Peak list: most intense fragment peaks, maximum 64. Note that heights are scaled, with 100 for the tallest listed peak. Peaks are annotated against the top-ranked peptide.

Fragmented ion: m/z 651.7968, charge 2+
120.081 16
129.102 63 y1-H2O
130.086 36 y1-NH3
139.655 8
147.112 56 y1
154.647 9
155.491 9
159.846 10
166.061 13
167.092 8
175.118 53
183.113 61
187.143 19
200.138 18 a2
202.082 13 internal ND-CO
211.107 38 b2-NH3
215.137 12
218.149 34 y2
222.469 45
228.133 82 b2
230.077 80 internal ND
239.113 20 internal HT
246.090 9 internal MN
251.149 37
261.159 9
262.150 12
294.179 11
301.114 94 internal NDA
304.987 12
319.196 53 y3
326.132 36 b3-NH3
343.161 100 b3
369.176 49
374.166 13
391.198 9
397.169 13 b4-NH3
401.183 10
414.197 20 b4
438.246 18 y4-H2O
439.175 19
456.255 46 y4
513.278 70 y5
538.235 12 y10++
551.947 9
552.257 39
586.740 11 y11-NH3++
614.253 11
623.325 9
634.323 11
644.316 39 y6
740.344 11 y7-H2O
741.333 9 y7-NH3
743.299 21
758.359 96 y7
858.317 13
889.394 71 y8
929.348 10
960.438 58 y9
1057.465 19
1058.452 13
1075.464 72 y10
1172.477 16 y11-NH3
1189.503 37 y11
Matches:
#1 INDAMNMGHTAK (prob. 0.99)
PTMs: none
Elemental formula: C52H87N17O18S2
Monoisotopic mass: 1301.5856 Da
Intensity explained: 69%
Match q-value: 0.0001
Source protein: Ubiquinone biosynthesis protein COQ9, mitochondrial (Coq9, Q8K1Z0)
Location: 272-283
Observed mass: 1301.579 Da

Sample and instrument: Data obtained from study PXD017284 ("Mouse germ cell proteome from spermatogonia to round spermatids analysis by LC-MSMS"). Taxonomy: Mus musculus. Sample details: material: male germ cells; fraction: fraction 2. The peptides come from proteins digested with trypsin. Instrument: Q Exactive HF, HCD.